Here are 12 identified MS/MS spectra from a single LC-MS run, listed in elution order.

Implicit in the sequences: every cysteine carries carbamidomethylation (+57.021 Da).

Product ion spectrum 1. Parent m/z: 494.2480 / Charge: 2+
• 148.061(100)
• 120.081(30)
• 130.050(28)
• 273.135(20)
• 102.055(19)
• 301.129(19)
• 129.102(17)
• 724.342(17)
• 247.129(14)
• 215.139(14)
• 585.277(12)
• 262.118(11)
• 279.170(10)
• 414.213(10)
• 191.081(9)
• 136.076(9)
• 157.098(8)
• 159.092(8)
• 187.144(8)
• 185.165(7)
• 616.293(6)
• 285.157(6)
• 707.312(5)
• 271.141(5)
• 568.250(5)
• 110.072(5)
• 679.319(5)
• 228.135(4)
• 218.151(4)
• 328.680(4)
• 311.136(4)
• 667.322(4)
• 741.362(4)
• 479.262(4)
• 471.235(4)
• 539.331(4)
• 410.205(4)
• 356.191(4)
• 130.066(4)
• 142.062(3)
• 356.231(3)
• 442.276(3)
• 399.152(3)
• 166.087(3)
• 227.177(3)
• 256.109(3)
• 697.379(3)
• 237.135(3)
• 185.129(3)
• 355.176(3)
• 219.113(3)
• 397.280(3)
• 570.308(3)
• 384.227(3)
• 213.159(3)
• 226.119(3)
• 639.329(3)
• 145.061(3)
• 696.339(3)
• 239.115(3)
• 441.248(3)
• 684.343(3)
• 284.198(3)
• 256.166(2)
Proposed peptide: NWIGNVGVE
How sure: secure
Explained peaks: 102.055 -> imm E, 129.102 -> int(VG-CO), 130.050 -> y1-H2O+, 148.061 -> y1+, 157.098 -> int(VG), 159.092 -> imm W, 247.129 -> y2+, 256.166 -> int(VGV), 271.141 -> int(GNV), 273.135 -> a2+, 285.157 -> int(IGN), 301.129 -> b2+, 384.227 -> int(IGNV), 414.213 -> b3+, 471.235 -> b4+, 568.250 -> b5-NH3+, 585.277 -> b5+, 667.322 -> b6-NH3+, 684.343 -> b6+, 724.342 -> b7-NH3+, 741.362 -> b7+

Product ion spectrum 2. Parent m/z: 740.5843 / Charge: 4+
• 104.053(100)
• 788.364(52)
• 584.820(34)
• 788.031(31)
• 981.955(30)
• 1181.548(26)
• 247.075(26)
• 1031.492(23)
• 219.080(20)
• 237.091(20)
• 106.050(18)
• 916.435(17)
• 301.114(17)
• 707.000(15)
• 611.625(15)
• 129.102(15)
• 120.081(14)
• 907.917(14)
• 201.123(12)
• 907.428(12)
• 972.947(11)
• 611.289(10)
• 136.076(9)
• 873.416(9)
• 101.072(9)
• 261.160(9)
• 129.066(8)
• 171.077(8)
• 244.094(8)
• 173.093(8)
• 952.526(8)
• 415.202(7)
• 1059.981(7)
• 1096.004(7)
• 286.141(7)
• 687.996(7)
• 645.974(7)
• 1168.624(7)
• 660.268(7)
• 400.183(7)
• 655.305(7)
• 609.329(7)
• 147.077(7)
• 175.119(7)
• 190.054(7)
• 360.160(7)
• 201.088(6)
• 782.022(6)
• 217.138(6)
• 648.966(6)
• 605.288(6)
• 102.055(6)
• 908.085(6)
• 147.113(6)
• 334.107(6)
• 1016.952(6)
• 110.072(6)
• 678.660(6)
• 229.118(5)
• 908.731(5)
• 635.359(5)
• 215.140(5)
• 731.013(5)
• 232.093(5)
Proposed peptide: SGSLAEKYNAVRHESDSMVGAGDIMDMS isolated at M+2
How sure: probable
Explained peaks: 101.072 -> int(GA-CO), 102.055 -> imm E, 104.053 -> imm M, 106.050 -> y1+, 110.072 -> imm H, 129.066 -> int(GA), 136.076 -> imm Y, 173.093 -> int(AE-CO), 201.088 -> int(AE), 201.123 -> int(SL), 219.080 -> y2-H2O+, 229.118 -> int(DI), 232.093 -> b3+, 237.091 -> y2+, 244.094 -> int(AGD), 247.075 -> int(MD), 286.141 -> int(GDI), 301.114 -> int(GAGD), 334.107 -> y3-H2O+, 360.160 -> int(DIM), 611.289 -> b17+++, 611.625 -> b17+++ isotope, 687.996 -> b19+++, 707.000 -> b20+++, 788.031 -> b23+++, 788.364 -> b23+++ isotope, 907.428 -> b17-H2O++, 907.917 -> b17-NH3++, 916.435 -> b17++, 972.947 -> b18-H2O++, 981.955 -> b18++, 1031.492 -> b19++, 1181.548 -> b23++

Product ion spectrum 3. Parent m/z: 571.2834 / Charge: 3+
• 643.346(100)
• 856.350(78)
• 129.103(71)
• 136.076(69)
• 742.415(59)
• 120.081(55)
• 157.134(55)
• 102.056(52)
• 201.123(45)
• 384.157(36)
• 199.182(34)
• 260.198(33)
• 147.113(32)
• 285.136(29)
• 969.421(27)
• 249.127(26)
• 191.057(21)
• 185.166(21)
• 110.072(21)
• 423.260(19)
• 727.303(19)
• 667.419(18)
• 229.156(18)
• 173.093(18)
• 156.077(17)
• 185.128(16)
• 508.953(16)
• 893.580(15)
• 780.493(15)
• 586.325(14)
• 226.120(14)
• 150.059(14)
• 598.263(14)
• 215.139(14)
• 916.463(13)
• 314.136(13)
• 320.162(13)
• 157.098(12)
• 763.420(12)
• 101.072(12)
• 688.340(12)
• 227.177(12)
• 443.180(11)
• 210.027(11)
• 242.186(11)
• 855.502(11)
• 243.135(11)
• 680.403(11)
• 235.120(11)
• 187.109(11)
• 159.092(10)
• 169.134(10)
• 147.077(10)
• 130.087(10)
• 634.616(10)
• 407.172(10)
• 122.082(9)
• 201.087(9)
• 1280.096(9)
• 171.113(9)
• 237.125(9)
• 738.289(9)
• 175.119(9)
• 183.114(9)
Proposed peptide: FHPTDEELVGYYLK isolated at M+1
How sure: secure
Explained peaks: 102.056 -> imm E, 110.072 -> imm H, 120.081 -> imm F, 129.103 -> y1-H2O+, 130.087 -> y1-NH3+, 136.076 -> imm Y, 147.113 -> y1+, 157.098 -> int(VG), 215.139 -> int(EL-CO), 235.120 -> int(HP), 242.186 -> y2-H2O+, 243.135 -> int(EL), 260.198 -> y2+, 285.136 -> b2+, 314.136 -> int(PTD), 320.162 -> int(VGY), 384.157 -> int(GYY), 423.260 -> y3+, 443.180 -> int(PTDE), 586.325 -> y4+, 598.263 -> b5+, 643.346 -> y5+, 727.303 -> b6+, 742.415 -> y6+, 855.502 -> y7+, 856.350 -> b7+

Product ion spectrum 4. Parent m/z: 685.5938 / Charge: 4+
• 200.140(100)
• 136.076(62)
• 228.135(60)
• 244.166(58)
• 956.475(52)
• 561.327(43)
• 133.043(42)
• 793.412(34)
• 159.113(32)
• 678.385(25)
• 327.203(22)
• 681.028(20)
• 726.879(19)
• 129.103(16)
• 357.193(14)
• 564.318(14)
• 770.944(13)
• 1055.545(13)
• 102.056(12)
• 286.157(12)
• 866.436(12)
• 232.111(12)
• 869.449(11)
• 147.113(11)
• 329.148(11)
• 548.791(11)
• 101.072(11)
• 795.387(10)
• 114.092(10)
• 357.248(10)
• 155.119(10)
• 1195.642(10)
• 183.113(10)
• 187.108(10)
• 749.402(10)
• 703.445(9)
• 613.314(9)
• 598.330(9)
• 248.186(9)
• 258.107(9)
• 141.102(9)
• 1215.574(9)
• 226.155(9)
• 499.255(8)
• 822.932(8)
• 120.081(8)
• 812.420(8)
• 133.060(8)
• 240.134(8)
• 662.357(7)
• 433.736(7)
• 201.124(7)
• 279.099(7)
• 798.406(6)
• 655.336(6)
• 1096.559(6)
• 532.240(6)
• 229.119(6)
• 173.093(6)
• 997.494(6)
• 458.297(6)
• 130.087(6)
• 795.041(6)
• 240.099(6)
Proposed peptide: NIVEQAAVRDVQEACVYDGYTLPK isolated at M+1
How sure: secure
Explained peaks: 101.072 -> imm Q, 102.056 -> imm E, 129.103 -> y1-H2O+, 130.087 -> y1-NH3+, 133.043 -> imm C(cam), 136.076 -> imm Y, 147.113 -> y1+, 200.140 -> a2+, 201.124 -> int(VE-CO), 226.155 -> y2-H2O+, 228.135 -> b2+, 229.119 -> int(VE), 240.099 -> int(EQ-H2O), 244.166 -> y2+, 258.107 -> int(EQ), 279.099 -> int(YD), 327.203 -> b3+, 329.148 -> int(EQA), 357.248 -> y3+, 458.297 -> y4+, 548.791 -> b10++, 598.330 -> b11++, 655.336 -> b6+, 662.357 -> b12++, 678.385 -> y6+, 726.879 -> b13++, 793.412 -> y7+, 956.475 -> y8+, 1055.545 -> y9+, 1195.642 -> b11+, 1215.574 -> y10+

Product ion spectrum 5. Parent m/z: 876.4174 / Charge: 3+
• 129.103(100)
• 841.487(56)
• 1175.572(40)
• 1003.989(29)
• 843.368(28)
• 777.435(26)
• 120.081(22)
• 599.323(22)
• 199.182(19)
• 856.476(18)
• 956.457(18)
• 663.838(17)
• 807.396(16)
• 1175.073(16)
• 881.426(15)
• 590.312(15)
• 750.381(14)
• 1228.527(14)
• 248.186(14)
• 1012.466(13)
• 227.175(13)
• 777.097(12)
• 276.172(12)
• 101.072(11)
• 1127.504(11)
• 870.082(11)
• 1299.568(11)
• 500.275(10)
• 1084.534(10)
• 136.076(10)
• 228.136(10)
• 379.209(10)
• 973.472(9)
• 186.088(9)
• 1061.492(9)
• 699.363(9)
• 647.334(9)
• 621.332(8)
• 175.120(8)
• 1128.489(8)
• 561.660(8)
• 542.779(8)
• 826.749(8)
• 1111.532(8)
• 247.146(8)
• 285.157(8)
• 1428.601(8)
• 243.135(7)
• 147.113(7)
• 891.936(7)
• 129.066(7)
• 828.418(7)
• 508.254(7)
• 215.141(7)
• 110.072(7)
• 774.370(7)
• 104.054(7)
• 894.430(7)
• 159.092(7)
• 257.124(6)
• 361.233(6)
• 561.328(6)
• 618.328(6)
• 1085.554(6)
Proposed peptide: AGGASGNRGDLKLEATDMMELEFGR isolated at M+2
How sure: secure
Explained peaks: 101.072 -> a2+, 104.054 -> imm M, 120.081 -> imm F, 129.066 -> b2+, 175.120 -> y1+, 186.088 -> b3+, 257.124 -> b4+, 379.209 -> y3+, 508.254 -> y4+, 542.779 -> b12++, 590.312 -> b13-H2O++, 599.323 -> b13++, 621.332 -> y5+, 663.838 -> b14++, 699.363 -> b15++, 750.381 -> y6+, 807.396 -> b17++, 843.368 -> b10+, 870.082 -> precursor-NH3+++, 881.426 -> y7+, 891.936 -> y15++, 956.457 -> b11+, 1012.466 -> y8+, 1084.534 -> b12+, 1127.504 -> y9+, 1228.527 -> y10+, 1299.568 -> y11+, 1428.601 -> y12+

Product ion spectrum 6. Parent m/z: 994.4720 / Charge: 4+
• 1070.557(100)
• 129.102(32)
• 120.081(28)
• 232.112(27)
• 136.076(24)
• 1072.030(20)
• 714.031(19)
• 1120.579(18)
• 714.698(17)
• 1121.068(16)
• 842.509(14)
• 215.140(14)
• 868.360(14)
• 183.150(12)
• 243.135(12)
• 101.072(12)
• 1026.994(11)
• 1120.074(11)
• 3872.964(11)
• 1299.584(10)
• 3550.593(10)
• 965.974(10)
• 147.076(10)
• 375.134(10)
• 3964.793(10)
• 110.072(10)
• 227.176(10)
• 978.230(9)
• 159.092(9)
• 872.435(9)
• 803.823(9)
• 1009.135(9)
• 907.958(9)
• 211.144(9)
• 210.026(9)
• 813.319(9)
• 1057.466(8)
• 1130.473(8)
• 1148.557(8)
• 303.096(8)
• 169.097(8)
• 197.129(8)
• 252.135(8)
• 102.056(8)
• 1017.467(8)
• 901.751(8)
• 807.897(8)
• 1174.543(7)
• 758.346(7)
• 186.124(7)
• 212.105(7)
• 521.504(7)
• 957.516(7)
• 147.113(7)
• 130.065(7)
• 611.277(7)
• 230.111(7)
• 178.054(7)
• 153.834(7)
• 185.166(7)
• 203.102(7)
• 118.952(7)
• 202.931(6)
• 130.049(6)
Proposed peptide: FGKYDQEFEDEM[Oxidation]AQVPIDESVEHLYDTRPIVEK isolated at M+2
How sure: probable
Explained peaks: 101.072 -> imm Q, 102.056 -> imm E, 110.072 -> imm H, 120.081 -> imm F, 129.102 -> y1-H2O+, 130.065 -> y2-NH3++, 136.076 -> imm Y, 147.113 -> y1+, 611.277 -> b5+, 714.031 -> y18+++, 803.823 -> b13++, 842.509 -> y7+, 907.958 -> y15++, 957.516 -> y8+, 1070.557 -> y18++, 1120.074 -> y19++, 1120.579 -> y9+

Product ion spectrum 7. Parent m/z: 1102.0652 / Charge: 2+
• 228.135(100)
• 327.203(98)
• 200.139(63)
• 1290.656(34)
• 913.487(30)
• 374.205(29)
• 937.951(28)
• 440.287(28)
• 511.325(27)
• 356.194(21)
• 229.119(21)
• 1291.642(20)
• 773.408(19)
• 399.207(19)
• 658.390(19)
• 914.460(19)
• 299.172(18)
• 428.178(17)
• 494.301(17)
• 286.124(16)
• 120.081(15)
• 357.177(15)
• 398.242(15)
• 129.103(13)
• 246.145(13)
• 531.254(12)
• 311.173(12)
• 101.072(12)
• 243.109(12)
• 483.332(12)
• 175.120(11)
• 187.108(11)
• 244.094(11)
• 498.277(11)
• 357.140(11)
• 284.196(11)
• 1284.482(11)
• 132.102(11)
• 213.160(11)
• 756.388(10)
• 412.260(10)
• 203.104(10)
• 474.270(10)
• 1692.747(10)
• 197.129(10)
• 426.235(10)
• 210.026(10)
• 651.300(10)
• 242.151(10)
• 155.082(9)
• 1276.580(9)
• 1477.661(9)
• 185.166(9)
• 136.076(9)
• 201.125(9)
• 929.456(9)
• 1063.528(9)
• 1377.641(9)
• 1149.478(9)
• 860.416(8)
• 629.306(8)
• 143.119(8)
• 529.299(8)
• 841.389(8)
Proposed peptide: NIVLAFSQCKEPNSAGLQNL
How sure: probable
Explained peaks: 101.072 -> imm Q, 120.081 -> imm F, 132.102 -> y1+, 185.166 -> int(IV-CO), 200.139 -> a2+, 213.160 -> int(IV), 228.135 -> b2+, 229.119 -> y2-NH3+, 242.151 -> int(LQ), 243.109 -> int(QN), 246.145 -> y2+, 284.196 -> int(VLA), 299.172 -> int(GLQ), 327.203 -> b3+, 356.194 -> y3-H2O+, 357.177 -> y3-NH3+, 374.205 -> y3+, 428.178 -> int(EPNS), 440.287 -> b4+, 483.332 -> a5+, 494.301 -> b5-NH3+, 511.325 -> b5+, 658.390 -> b6+, 1290.656 -> b11+

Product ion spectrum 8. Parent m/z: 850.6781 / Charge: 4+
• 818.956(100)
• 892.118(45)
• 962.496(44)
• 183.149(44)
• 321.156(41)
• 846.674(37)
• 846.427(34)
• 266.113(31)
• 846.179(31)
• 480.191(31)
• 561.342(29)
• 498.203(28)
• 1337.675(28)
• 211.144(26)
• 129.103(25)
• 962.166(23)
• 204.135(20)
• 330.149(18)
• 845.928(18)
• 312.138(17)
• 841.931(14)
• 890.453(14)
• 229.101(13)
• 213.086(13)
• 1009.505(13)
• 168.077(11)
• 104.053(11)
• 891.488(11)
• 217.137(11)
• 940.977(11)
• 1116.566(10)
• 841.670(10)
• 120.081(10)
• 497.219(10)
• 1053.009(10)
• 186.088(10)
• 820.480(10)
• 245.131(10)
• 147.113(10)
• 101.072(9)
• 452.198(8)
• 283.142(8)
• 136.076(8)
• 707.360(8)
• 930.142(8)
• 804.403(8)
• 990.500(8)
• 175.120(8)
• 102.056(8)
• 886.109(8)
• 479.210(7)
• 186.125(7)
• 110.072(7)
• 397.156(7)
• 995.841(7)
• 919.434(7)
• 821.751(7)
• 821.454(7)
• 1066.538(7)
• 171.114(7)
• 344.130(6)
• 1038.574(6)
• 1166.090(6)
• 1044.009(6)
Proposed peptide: QGPMTPLPDMVTIHTPKEEEEFAMKPFIGK isolated at M+1
How sure: secure
Explained peaks: 101.072 -> a1+, 102.056 -> imm E, 104.053 -> imm M, 110.072 -> imm H, 120.081 -> imm F, 129.103 -> y1-H2O+, 147.113 -> y1+, 168.077 -> b2-H2O+, 171.114 -> int(IG), 183.149 -> int(PL-CO), 186.088 -> b2+, 186.125 -> y2-H2O+, 204.135 -> y2+, 211.144 -> int(PL), 213.086 -> int(PD), 229.101 -> int(PM), 245.131 -> int(PF), 266.113 -> b3-NH3+, 283.142 -> b3+, 312.138 -> int(PMT-H2O), 330.149 -> int(PMT), 344.130 -> int(PDM), 397.156 -> b4-NH3+, 497.219 -> b5-H2O+, 498.203 -> b5-NH3+, 561.342 -> y5+, 707.360 -> b7-H2O+, 804.403 -> b8-H2O+, 820.480 -> y7+, 841.931 -> y14++, 845.928 -> precursor-H2O++++, 846.179 -> precursor-NH3++++, 846.427 -> precursor-NH3++++ isotope, 846.674 -> precursor-NH3++++ 2nd isotope, 890.453 -> y15++, 892.118 -> y23+++, 919.434 -> b9-H2O+, 940.977 -> y16++, 962.166 -> y25+++, 962.496 -> y25+++ isotope, 995.841 -> y26+++, 1009.505 -> y17++, 1038.574 -> y9+, 1116.566 -> y19++, 1166.090 -> y20++, 1337.675 -> y23++

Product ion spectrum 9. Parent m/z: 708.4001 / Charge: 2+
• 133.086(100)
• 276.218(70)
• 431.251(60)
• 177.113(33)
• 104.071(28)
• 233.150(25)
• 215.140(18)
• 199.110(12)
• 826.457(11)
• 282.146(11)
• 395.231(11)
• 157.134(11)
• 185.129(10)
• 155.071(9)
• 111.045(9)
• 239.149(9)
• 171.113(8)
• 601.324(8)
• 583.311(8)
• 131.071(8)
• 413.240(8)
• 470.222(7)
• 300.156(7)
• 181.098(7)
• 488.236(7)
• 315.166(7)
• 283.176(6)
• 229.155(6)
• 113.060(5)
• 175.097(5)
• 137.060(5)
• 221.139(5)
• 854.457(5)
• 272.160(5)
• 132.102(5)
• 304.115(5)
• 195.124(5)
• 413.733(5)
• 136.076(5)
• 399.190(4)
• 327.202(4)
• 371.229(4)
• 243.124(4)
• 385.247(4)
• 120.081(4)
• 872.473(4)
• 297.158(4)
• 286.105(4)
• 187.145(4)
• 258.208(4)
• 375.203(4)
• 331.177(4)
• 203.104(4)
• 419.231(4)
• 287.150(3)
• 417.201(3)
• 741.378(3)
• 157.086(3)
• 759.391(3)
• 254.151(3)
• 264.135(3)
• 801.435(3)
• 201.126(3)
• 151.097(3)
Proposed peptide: ALSDTIITGIPTTL
How sure: probable
Explained peaks: 132.102 -> y1+, 157.134 -> a2+, 185.129 -> b2+, 215.140 -> y2-H2O+, 233.150 -> y2+, 254.151 -> b3-H2O+, 272.160 -> b3+, 282.146 -> int(PTT-H2O), 286.105 -> int(SDT-H2O), 300.156 -> int(PTT), 304.115 -> int(SDT), 385.247 -> int(IITG), 413.240 -> y4-H2O+, 417.201 -> int(LSDT), 431.251 -> y4+, 470.222 -> b5-H2O+, 488.236 -> b5+, 583.311 -> b6-H2O+, 601.324 -> b6+, 854.457 -> b9-H2O+, 872.473 -> b9+

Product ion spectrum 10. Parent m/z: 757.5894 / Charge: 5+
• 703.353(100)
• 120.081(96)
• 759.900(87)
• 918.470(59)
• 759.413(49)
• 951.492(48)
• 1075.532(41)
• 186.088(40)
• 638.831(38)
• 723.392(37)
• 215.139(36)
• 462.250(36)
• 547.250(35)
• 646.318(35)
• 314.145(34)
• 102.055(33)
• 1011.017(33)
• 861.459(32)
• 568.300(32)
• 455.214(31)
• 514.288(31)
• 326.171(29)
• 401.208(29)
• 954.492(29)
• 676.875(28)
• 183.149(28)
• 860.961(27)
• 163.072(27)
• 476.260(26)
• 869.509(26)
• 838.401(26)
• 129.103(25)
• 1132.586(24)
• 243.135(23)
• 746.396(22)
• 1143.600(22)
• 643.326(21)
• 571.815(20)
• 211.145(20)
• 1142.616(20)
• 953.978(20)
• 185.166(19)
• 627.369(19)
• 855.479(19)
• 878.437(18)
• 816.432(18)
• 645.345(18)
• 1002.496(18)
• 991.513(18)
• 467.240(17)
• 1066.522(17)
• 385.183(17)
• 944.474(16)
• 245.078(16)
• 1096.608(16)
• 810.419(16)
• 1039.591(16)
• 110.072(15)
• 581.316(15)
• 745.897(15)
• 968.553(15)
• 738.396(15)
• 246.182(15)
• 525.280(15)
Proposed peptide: HKDESIAGLPIDELIENADGFAGVFPEHKYEIVK isolated at M+3
How sure: probable
Explained peaks: 102.055 -> imm E, 110.072 -> imm H, 120.081 -> imm F, 129.103 -> y1-H2O+, 183.149 -> int(LP-CO), 186.088 -> int(NA), 211.145 -> int(LP), 215.139 -> int(EL-CO), 243.135 -> int(EL), 245.078 -> int(DE), 246.182 -> y2+, 326.171 -> int(PID), 455.214 -> int(PIDE), 467.240 -> b9-H2O++, 514.288 -> y8-H2O++, 568.300 -> int(PIDEL), 571.815 -> y9++, 581.316 -> b11++, 638.831 -> b12++, 645.345 -> y10++, 703.353 -> b13++, 723.392 -> y12++, 759.900 -> b14++, 816.432 -> b15++, 838.401 -> b8+, 860.961 -> y15++, 861.459 -> y15++ isotope, 918.470 -> y16++, 951.492 -> b9+, 953.978 -> y17++, 1002.496 -> y18-NH3++, 1011.017 -> y18++, 1066.522 -> y19-H2O++, 1075.532 -> y19++, 1142.616 -> y9+, 1143.600 -> b11-H2O+

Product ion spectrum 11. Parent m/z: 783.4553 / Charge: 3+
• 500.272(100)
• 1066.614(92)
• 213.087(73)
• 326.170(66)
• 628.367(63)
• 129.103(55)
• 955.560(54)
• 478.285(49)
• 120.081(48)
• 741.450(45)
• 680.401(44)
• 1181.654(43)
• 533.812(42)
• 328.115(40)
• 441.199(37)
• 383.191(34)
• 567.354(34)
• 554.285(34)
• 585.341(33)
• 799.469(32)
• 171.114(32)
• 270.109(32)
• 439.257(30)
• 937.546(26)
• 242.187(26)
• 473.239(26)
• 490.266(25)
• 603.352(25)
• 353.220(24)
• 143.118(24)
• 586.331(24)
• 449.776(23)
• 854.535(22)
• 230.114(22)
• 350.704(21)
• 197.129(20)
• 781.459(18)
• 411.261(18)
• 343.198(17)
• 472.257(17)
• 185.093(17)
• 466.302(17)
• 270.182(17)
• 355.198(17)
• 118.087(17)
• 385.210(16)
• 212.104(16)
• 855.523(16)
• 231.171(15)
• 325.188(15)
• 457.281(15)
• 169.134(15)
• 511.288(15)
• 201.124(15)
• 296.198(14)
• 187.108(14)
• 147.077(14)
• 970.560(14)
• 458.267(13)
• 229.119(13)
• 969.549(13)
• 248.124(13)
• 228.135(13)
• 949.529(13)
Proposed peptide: QTIFLPVVGLVDPDILKPGDLV
How sure: secure
Explained peaks: 118.087 -> y1+, 120.081 -> imm F, 143.118 -> int(GL-CO), 169.134 -> int(PV-CO), 171.114 -> int(GL), 197.129 -> int(PV), 201.124 -> int(DI-CO), 212.104 -> b2-H2O+, 213.087 -> b2-NH3+, 229.119 -> int(DI), 230.114 -> b2+, 231.171 -> y2+, 242.187 -> int(LK), 270.109 -> int(PGD), 270.182 -> int(VGL), 296.198 -> int(PVV), 325.188 -> b3-H2O+, 326.170 -> b3-NH3+, 328.115 -> int(DPD), 343.198 -> b3+, 353.220 -> int(PVVG), 383.191 -> int(PGDL), 385.210 -> y4-H2O+, 439.257 -> int(PDIL), 441.199 -> int(DPDI), 457.281 -> int(FLPV), 466.302 -> int(PVVGL), 472.257 -> b4-H2O+, 473.239 -> b4-NH3+, 490.266 -> b4+, 500.272 -> y5+, 533.812 -> y10++, 567.354 -> int(PDILK), 585.341 -> b5-H2O+, 603.352 -> b5+, 628.367 -> y6+, 741.450 -> y7+, 781.459 -> b7-H2O+, 799.469 -> b7+, 854.535 -> y8+, 937.546 -> b9-H2O+, 955.560 -> b9+, 1066.614 -> y10+

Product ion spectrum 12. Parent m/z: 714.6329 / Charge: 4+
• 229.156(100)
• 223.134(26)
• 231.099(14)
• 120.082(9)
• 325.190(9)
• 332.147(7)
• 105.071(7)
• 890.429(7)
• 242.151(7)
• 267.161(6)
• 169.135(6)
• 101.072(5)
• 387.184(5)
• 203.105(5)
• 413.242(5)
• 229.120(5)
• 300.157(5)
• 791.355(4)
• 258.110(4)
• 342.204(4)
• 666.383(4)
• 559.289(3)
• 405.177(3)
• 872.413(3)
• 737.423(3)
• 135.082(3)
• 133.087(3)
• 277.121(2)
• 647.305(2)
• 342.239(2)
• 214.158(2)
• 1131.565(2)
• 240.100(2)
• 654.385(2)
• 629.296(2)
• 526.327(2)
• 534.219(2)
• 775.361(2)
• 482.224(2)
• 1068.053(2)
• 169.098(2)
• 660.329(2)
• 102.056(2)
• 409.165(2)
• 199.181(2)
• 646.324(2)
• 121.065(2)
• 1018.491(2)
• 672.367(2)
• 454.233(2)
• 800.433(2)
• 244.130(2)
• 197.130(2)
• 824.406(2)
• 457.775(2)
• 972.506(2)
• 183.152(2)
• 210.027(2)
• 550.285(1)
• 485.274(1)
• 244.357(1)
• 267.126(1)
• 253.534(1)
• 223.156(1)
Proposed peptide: TETPAFSGVLQFEQEPVQILDALLPL
How sure: probable
Explained peaks: 101.072 -> imm Q, 102.056 -> imm E, 120.082 -> imm F, 169.098 -> int(PA), 169.135 -> int(PV-CO), 197.130 -> int(PV), 203.105 -> a2+, 214.158 -> int(LQ-CO), 229.120 -> int(LD), 229.156 -> y2+, 231.099 -> b2+, 240.100 -> int(EQ-H2O), 242.151 -> int(LQ), 244.130 -> int(SGV), 258.110 -> int(EQ), 277.121 -> int(FE), 300.157 -> int(LDA), 325.190 -> int(PVQ), 332.147 -> b3+, 342.204 -> int(ILD), 342.239 -> y3+, 405.177 -> int(QFE), 413.242 -> int(ILDA), 454.233 -> int(QEPV), 482.224 -> b5-H2O+, 534.219 -> int(FEQE), 559.289 -> int(PAFSGV), 629.296 -> b6-H2O+, 647.305 -> b6+, 666.383 -> int(PVQILD), 791.355 -> b8+, 872.413 -> b9-H2O+, 890.429 -> b9+, 1131.565 -> b11+

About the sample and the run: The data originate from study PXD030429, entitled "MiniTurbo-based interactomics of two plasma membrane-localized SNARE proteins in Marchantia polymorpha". The sample was obtained from Marchantia polymorpha. The study sets up miniTurbo-based proximity biotin labelling in the liverwort Marchantia polymorpha, using the plasma membrane SNARE proteins MpSYP12A and MpSYP13B as baits. Streptavidin pulldowns are compared with a Myc co-immunoprecipitation approach to identify candidate interactors of each SNARE. Streptavidin or Myc-Trap pulldown, on-bead trypsin digestion, stage-tip desalting; nanoLC C18 (EASY-nLC) coupled to Q Exactive (Plus), DDA Top10/Top15 HCD. The peptides come from proteins digested with trypsin. MS instrument: Q Exactive | fragmentation: HCD.